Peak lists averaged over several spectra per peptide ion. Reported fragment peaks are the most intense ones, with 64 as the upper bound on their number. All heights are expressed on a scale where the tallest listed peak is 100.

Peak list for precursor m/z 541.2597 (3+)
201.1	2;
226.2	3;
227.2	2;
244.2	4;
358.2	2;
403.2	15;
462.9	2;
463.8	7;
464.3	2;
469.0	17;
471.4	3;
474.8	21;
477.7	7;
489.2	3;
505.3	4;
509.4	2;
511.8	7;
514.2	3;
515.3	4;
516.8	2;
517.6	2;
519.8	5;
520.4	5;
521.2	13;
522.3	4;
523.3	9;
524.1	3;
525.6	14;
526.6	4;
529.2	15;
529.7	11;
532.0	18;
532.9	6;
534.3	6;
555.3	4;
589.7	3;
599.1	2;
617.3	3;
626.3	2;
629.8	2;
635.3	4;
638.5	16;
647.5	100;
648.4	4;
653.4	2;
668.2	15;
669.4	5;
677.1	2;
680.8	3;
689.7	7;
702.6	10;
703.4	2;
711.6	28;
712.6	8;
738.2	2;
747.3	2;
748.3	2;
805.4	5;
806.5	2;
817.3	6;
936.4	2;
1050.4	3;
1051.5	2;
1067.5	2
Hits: {"AEKPEFDHFYNPK": "99%"}
Mods: none
Monoisotopic mass: 1620.7573 Da
Matched intensity: 57%
Bond coverage: 8 of 12
Source protein: Dihydrofolate reductase (dfr1, P36591)
Order not shown by the fragments: A1-E2, P4-E5, F6-D7, P12-K13
Peak assignments: {"244.2": "y(2) +PK", "358.2": "y(3) +N", "521.2": "y(4) +Y", "668.2": "y(5) +F", "805.4": "y(6) +H", "403.2": "y(6)²⁺", "1067.5": "y(8) +FD", "534.3": "y(8)²⁺", "647.5": "y(10)²⁺ +PE", "711.6": "y(11)²⁺ +K", "474.8": "y(11)³⁺", "201.1": "b(2) +AE", "555.3": "b(5) +KPE", "817.3": "b(7) +FD", "477.7": "b(8)²⁺ +H", "689.7": "b(11)²⁺ +FYN", "638.5": "y(10)-H2O²⁺", "525.6": "y(8)-H2O²⁺ or y(8)-NH3²⁺", "522.3": "y(4) isotope", "806.5": "y(6) isotope"}

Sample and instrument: In terms of species, the sample is from Schizosaccharomyces pombe. Fragmentation type: CID. Fragment m/z values are accurate only to about 0.5.